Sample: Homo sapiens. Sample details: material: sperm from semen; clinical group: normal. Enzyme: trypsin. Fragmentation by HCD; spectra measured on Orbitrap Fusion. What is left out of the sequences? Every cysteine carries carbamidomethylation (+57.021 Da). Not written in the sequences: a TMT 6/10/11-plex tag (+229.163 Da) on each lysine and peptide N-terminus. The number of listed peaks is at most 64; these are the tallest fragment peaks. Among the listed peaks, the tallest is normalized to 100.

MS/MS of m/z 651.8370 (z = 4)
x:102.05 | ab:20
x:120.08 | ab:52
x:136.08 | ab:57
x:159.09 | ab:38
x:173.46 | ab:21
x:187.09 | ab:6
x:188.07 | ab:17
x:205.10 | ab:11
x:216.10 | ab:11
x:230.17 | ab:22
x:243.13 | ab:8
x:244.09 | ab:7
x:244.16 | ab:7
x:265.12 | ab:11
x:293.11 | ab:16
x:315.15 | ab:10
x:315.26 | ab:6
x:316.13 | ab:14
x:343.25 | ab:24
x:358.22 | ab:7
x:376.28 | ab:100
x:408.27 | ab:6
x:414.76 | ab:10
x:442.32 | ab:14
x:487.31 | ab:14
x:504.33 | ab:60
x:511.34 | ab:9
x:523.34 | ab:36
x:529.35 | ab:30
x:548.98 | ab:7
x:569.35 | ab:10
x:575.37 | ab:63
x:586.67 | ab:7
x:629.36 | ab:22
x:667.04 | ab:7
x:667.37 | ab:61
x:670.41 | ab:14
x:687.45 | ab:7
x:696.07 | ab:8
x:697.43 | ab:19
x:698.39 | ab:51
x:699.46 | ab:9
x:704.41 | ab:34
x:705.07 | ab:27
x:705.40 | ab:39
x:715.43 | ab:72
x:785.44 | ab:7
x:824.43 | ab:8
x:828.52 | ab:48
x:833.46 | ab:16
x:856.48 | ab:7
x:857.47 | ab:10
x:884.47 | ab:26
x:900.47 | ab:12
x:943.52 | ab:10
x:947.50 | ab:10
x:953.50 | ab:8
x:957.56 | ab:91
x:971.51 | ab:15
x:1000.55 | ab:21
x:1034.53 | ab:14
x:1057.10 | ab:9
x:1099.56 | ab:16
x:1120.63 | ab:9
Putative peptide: IVSWLEYESSFSNEEAQK 99%
Chemical formula: C112[13C]8H180N24[15N]2O38
Monoisotopic mass: 2603.3161 Da
Explained intensity: 61%
Bonds covered: 14 of 17
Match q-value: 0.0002
From protein: Peptidyl-prolyl cis-trans isomerase FKBP4 (FKBP4, Q02790)
Position in protein: 296-313
Residues whose order the peaks leave open: E8-F11
Assignments: y1 at 376.28, b6 at 957.56, b4 at 715.43, y3 at 575.37, y2 at 504.33, Imm-Y at 136.08, Imm-F at 120.08, b5 at 828.52, Imm-W at 159.09, y4 at 704.41, b3 at 529.35, b1 at 343.25, whole tag at 230.17, Imm-E at 102.05, b4-H2O at 697.43, EY internal at 293.11, y5 at 833.46, y2-NH3 at 487.31, b2 at 442.32, y7 at 1034.53, EY-CO internal at 265.12, NE-CO internal at 216.10, y6 at 947.50, b7 at 1120.63, b3-H2O at 511.34, LE internal at 243.13, y2-NH3++ at 244.16, NE internal at 244.09, a1 at 315.26